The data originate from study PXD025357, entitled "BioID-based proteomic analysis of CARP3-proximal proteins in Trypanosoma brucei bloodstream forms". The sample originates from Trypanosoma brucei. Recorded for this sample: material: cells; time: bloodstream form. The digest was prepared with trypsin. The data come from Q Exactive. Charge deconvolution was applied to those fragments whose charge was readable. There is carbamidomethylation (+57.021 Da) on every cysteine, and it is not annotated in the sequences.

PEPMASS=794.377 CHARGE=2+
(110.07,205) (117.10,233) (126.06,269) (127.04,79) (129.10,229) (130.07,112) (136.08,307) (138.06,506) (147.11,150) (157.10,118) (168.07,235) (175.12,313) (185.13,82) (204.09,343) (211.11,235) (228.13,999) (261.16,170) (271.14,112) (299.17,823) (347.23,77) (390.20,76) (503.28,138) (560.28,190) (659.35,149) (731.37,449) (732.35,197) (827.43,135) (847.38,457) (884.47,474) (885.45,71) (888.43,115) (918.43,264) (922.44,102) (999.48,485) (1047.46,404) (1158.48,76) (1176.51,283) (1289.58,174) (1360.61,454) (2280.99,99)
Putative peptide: SPSM(+15.99)GIDGPAGGGAELR
ID confidence: strong
Modified residues: oxidation on M4 | Molecular formula: C64H106N20O25S | Theoretical neutral mass: 1586.7359 Da | Backbone bonds with an ion: 5 of 16 | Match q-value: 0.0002 | Protein match: Serine/threonine-protein phosphatase (Tb11.01.4320, Q382T3) | Species: Trypanosoma brucei | Measured neutral mass: 1586.739 Da | Order not shown by the fragments: S1-I6, P9-A10, G11-L16
What each peak is: 157.10 is a2 | 175.12 is y1 | 659.35 is y7 | 827.43 is y9 | 884.47 is y10 | 999.48 is y11